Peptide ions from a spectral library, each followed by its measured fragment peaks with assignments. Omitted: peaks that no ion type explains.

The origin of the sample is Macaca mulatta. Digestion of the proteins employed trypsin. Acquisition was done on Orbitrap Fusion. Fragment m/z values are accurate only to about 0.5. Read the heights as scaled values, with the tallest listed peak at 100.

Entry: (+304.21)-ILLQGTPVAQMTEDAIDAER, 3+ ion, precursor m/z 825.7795
490.20 100 y4
491.17 23 y4 isotope
603.28 28 y5
674.33 17 y6
728.90 54 b11++
772.50 19 b4
773.34 27 y14++
779.40 22 b12++
789.24 21 y7
918.49 18 y8
930.57 68 b6
931.44 39 b6 isotope
937.47 63 b15++
993.57 98 b16++
1019.44 39 y9
1020.36 17 y9 isotope
1051.54 15 b17++
1086.61 26 b18++
1126.63 16 b8
1150.41 15 y10
1151.56 66 b19++
Confidence: 99%

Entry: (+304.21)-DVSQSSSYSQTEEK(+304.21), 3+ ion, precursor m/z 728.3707
451.30 50 y1
452.30 11 y1 isotope
513.30 10 y6++
562.34 8 y2-H2O
570.77 39 b8-H2O++
579.76 8 b8++
580.40 100 y2
581.36 15 y2 isotope
623.39 21 b9++
687.42 18 b10++
709.43 37 y3
716.42 41 b4-H2O or y10-H2O++
734.42 10 b4
737.86 31 b11++
802.46 17 b12++
810.56 33 y4
811.57 9 y4 isotope
821.60 9 b5
857.97 16 b13-H2O++
866.95 18 b13++
908.50 10 b6
995.58 14 b7
1025.59 11 y6
1158.68 30 b8
1159.62 10 b8 isotope
1245.65 9 b9
Confidence: 99%